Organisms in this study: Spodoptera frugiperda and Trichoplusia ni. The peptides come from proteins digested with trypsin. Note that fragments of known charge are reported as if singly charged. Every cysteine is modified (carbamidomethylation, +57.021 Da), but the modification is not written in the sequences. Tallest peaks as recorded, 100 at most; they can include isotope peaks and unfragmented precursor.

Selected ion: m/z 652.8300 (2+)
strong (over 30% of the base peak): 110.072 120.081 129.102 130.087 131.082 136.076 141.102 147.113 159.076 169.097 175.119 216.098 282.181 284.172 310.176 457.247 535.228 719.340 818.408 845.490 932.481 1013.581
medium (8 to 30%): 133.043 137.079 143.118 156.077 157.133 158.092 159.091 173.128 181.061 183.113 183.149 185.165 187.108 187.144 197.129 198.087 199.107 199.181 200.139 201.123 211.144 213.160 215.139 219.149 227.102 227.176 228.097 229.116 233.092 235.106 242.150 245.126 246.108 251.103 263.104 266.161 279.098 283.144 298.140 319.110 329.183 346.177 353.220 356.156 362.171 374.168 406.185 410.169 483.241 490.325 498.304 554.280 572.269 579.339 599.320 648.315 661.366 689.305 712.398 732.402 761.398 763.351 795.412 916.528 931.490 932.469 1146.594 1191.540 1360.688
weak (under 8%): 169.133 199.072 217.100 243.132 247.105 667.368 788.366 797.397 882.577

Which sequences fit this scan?
SASQLVFDFYK
How sure: 0.99

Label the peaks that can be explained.
120.081 = F immonium, 136.076 = Y immonium, 131.082 = a2, 159.076 = b2, 147.113 = y1, 719.340 = y5, 129.102 = y1-H2O, 818.408 = y6, 310.176 = y2, 457.247 = y3, 130.087 = y1-NH3, 572.269 = y4, 931.490 = y7, 362.171 = int. VFD, 1146.594 = y9, 410.169 = int. FDF, 329.183 = int. SQL, 356.156 = b4-H2O, 374.168 = b4, 228.097 = b3-H2O, 246.108 = b3, 137.079 = Y immonium isotope

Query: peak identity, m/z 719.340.
m/z 719.340 is due to y5, that is, the last 5 residues (FDFYK), charge 1+.

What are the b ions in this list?
b2, b3 and b4.

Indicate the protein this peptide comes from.
Exosome complex component RRP46 (LOC118275410, A0A9R0EPN0, Spodoptera frugiperda), residues 200 to 210.

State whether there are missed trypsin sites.
It has none.